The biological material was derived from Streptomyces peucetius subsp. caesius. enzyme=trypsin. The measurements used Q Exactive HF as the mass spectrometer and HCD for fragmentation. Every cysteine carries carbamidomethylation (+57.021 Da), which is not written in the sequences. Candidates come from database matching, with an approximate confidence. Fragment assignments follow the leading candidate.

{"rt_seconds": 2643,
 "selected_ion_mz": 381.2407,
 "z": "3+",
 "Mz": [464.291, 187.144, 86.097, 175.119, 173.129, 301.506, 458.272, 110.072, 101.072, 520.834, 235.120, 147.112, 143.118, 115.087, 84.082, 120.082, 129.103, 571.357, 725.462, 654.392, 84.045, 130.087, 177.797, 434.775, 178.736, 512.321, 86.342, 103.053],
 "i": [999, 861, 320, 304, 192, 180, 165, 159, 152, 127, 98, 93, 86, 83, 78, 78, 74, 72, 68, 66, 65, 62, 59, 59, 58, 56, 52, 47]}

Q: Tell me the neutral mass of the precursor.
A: Evaluating 3 × (m/z − 1.00728) gives 1140.700 Da.

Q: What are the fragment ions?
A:
464.291 → y8²⁺
187.144 → a2
86.097 → L/I immonium
175.119 → y1
458.272 → y4
520.834 → y9²⁺
571.357 → b5
512.321 → y9-NH3²⁺

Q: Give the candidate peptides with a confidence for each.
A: {"TLSIRIPSVR": "99%"}

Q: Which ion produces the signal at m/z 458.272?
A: m/z 458.272 = y4; the last 4 residues (PSVR), charge 1+.

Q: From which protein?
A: ATP-binding cassette domain-containing protein (OGH68_29065, A0ABY6IG06), residues 132 to 141.